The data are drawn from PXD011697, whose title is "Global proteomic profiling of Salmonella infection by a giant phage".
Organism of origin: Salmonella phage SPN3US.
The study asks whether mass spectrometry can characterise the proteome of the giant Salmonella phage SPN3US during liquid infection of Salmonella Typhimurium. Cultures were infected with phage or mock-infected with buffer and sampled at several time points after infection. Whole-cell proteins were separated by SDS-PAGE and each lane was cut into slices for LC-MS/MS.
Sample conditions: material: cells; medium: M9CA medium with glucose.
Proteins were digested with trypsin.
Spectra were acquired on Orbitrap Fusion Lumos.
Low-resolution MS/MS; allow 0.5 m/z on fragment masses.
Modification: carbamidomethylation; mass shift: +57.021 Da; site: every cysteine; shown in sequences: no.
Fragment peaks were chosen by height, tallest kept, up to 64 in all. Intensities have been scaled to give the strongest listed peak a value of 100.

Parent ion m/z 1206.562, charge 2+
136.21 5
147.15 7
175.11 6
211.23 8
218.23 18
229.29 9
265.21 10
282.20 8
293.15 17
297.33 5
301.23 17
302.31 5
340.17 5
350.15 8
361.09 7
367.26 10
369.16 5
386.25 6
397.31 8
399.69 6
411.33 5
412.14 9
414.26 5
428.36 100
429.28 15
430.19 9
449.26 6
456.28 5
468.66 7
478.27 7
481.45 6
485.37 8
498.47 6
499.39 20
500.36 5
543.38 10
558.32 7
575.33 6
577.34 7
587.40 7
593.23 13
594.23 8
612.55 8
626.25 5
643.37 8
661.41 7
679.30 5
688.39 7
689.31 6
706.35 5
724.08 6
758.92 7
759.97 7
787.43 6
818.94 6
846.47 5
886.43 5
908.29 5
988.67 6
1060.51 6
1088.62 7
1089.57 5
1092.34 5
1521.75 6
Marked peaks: 147.15 [y1], 218.23 [y2], 428.36 [y4], 499.39 [y5], 612.55 [y6], 886.43 [y8], 1088.62 [y10], 293.15 [b2], 350.15 [b3], 478.27 [b4], 593.23 [b5], 706.35 [b6], 411.33 [y4-NH3], 481.45 [y5-H2O], 575.33 [b5-H2O], 688.39 [b6-H2O], 787.43 [b7-H2O], 1060.51 [b10-NH3], 265.21 [a2], 429.28 [y4 M+1], 500.36 [y5 M+1], 1089.57 [y10 M+1]
What it could be: {"YEGQDIVSNASCTTNCLAPLAK": "99%"}
Chemical formula: C100H162N28O37S2
Monoisotopic mass: 2411.1097 Da
Share of listed intensity explained: 50%
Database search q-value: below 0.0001
Measured neutral mass: 2411.109 Da
Residues the ladder does not order: Y1-E2, V7-C12, N15-C16, P19-L20